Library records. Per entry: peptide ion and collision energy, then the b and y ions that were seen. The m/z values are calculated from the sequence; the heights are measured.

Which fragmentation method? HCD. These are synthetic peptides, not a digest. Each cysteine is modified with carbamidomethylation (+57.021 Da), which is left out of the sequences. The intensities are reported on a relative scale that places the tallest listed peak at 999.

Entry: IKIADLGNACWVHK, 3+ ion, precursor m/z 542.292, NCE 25
m_z 147.113 | intensity 60 | annotation y1
m_z 242.186 | intensity 230 | annotation b2
m_z 284.172 | intensity 80 | annotation y2
m_z 355.270 | intensity 60 | annotation b3
m_z 365.179 | intensity 20 | annotation y5^2
m_z 383.240 | intensity 30 | annotation y3
m_z 400.697 | intensity 40 | annotation y6^2
m_z 413.245 | intensity 30 | annotation b8^2
m_z 426.307 | intensity 10 | annotation b4
m_z 448.764 | intensity 20 | annotation b9^2
m_z 457.719 | intensity 40 | annotation y7^2
m_z 486.229 | intensity 50 | annotation y8^2
m_z 541.334 | intensity 50 | annotation b5
m_z 542.771 | intensity 140 | annotation y9^2
m_z 569.319 | intensity 60 | annotation y4
m_z 600.285 | intensity 120 | annotation y10^2
m_z 635.803 | intensity 320 | annotation y11^2
m_z 654.419 | intensity 10 | annotation b6
m_z 692.346 | intensity 999 | annotation y12^2
m_z 711.440 | intensity 20 | annotation b7
m_z 729.350 | intensity 100 | annotation y5
m_z 739.882 | intensity 30 | annotation b13^2
m_z 756.393 | intensity 140 | annotation y13^2
m_z 800.387 | intensity 50 | annotation y6
m_z 825.483 | intensity 20 | annotation b8
m_z 914.430 | intensity 30 | annotation y7
m_z 971.452 | intensity 60 | annotation y8
m_z 1084.536 | intensity 10 | annotation y9
m_z 1199.563 | intensity 20 | annotation y10

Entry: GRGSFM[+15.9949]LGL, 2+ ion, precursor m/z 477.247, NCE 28
m_z 132.102 | intensity 270 | annotation y1
m_z 189.123 | intensity 559 | annotation y2
m_z 214.130 | intensity 20 | annotation b2
m_z 302.207 | intensity 150 | annotation y3
m_z 326.647 | intensity 529 | annotation b6^2
m_z 358.183 | intensity 20 | annotation b4
m_z 383.189 | intensity 130 | annotation b7^2
m_z 411.700 | intensity 120 | annotation b8^2
m_z 449.243 | intensity 10 | annotation y4
m_z 505.252 | intensity 200 | annotation b5
m_z 652.287 | intensity 999 | annotation b6
m_z 765.371 | intensity 500 | annotation b7
m_z 822.393 | intensity 400 | annotation b8

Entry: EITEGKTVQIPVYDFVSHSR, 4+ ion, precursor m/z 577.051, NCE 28
m_z 175.119 | intensity 30 | annotation y1
m_z 243.134 | intensity 60 | annotation b2
m_z 243.625 | intensity 10 | annotation y4^2
m_z 262.151 | intensity 30 | annotation y2
m_z 366.693 | intensity 40 | annotation y6^2
m_z 399.210 | intensity 40 | annotation y3
m_z 402.868 | intensity 280 | annotation y10^3
m_z 424.206 | intensity 30 | annotation y7^2
m_z 486.242 | intensity 190 | annotation y4
m_z 505.738 | intensity 170 | annotation y8^2
m_z 555.272 | intensity 60 | annotation y9^2
m_z 585.310 | intensity 90 | annotation y5
m_z 592.653 | intensity 10 | annotation y15^3
m_z 603.799 | intensity 999 | annotation y10^2
m_z 611.660 | intensity 60 | annotation y16^3
m_z 654.674 | intensity 30 | annotation y17^3
m_z 660.341 | intensity 100 | annotation y11^2
m_z 688.357 | intensity 200 | annotation y18^3
m_z 724.370 | intensity 20 | annotation y12^2
m_z 732.379 | intensity 110 | annotation y6
m_z 824.428 | intensity 10 | annotation y14^2
m_z 847.406 | intensity 140 | annotation y7
m_z 858.457 | intensity 50 | annotation b8
m_z 986.515 | intensity 50 | annotation b9
m_z 1010.469 | intensity 290 | annotation y8
m_z 1109.537 | intensity 50 | annotation y9
m_z 1206.590 | intensity 100 | annotation y10

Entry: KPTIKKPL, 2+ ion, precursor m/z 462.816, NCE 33
m_z 226.155 | intensity 280 | annotation b2
m_z 229.155 | intensity 999 | annotation y2
m_z 327.203 | intensity 40 | annotation b3
m_z 350.242 | intensity 60 | annotation y6^2
m_z 357.250 | intensity 200 | annotation y3
m_z 397.268 | intensity 60 | annotation b7^2
m_z 398.768 | intensity 450 | annotation y7^2
m_z 440.287 | intensity 280 | annotation b4
m_z 485.345 | intensity 80 | annotation y4
m_z 568.382 | intensity 599 | annotation b5
m_z 598.429 | intensity 80 | annotation y5
m_z 696.477 | intensity 150 | annotation b6
m_z 699.476 | intensity 180 | annotation y6
m_z 796.529 | intensity 320 | annotation y7

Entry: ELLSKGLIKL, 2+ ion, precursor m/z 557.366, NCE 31
m_z 132.102 | intensity 180 | annotation y1
m_z 243.134 | intensity 902 | annotation b2
m_z 260.197 | intensity 999 | annotation y2
m_z 336.244 | intensity 28 | annotation y6^2
m_z 356.218 | intensity 111 | annotation b3
m_z 373.281 | intensity 153 | annotation y3
m_z 379.760 | intensity 153 | annotation y7^2
m_z 436.302 | intensity 458 | annotation y8^2
m_z 443.250 | intensity 69 | annotation b4
m_z 486.365 | intensity 28 | annotation y4
m_z 491.818 | intensity 375 | annotation b9^2
m_z 492.844 | intensity 236 | annotation y9^2
m_z 543.386 | intensity 319 | annotation y5
m_z 571.345 | intensity 42 | annotation b5
m_z 628.366 | intensity 69 | annotation b6
m_z 671.481 | intensity 264 | annotation y6
m_z 741.451 | intensity 361 | annotation b7
m_z 758.513 | intensity 930 | annotation y7
m_z 854.535 | intensity 319 | annotation b8
m_z 871.598 | intensity 888 | annotation y8
m_z 982.630 | intensity 42 | annotation b9
m_z 984.682 | intensity 42 | annotation y9

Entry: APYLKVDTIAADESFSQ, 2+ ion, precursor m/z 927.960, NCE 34
m_z 147.076 | intensity 589 | annotation y1
m_z 169.097 | intensity 190 | annotation b2
m_z 234.108 | intensity 999 | annotation y2
m_z 332.160 | intensity 300 | annotation b3
m_z 381.177 | intensity 110 | annotation y3
m_z 444.745 | intensity 20 | annotation b8^2
m_z 445.245 | intensity 220 | annotation b4
m_z 468.209 | intensity 40 | annotation y4
m_z 501.287 | intensity 40 | annotation b9^2
m_z 536.805 | intensity 60 | annotation b10^2
m_z 572.324 | intensity 20 | annotation b11^2
m_z 573.340 | intensity 140 | annotation b5
m_z 629.838 | intensity 110 | annotation b12^2
m_z 672.408 | intensity 160 | annotation b6
m_z 787.435 | intensity 110 | annotation b7
m_z 888.483 | intensity 110 | annotation b8
m_z 1001.567 | intensity 180 | annotation b9
m_z 1072.604 | intensity 130 | annotation b10
m_z 1143.641 | intensity 80 | annotation b11
m_z 1258.668 | intensity 60 | annotation b12
m_z 1387.710 | intensity 30 | annotation b13
m_z 1474.742 | intensity 30 | annotation b14
m_z 1621.811 | intensity 10 | annotation b15

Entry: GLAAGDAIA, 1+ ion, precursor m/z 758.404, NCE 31
m_z 171.113 | intensity 250 | annotation b2
m_z 203.139 | intensity 110 | annotation y2
m_z 242.150 | intensity 999 | annotation b3
m_z 313.187 | intensity 390 | annotation b4
m_z 370.208 | intensity 140 | annotation b5
m_z 485.235 | intensity 450 | annotation b6
m_z 556.273 | intensity 809 | annotation b7
m_z 669.357 | intensity 160 | annotation b8

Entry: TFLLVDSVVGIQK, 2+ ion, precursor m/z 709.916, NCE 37
m_z 147.113 | intensity 30 | annotation y1
m_z 249.123 | intensity 999 | annotation b2
m_z 275.171 | intensity 140 | annotation y2
m_z 362.207 | intensity 370 | annotation b3
m_z 388.255 | intensity 60 | annotation y3
m_z 445.277 | intensity 330 | annotation y4
m_z 475.292 | intensity 40 | annotation b4
m_z 544.345 | intensity 200 | annotation y5
m_z 643.414 | intensity 40 | annotation y6
m_z 730.446 | intensity 90 | annotation y7
m_z 845.473 | intensity 140 | annotation y8
m_z 944.541 | intensity 140 | annotation y9
m_z 1057.625 | intensity 70 | annotation y10
m_z 1170.709 | intensity 30 | annotation y11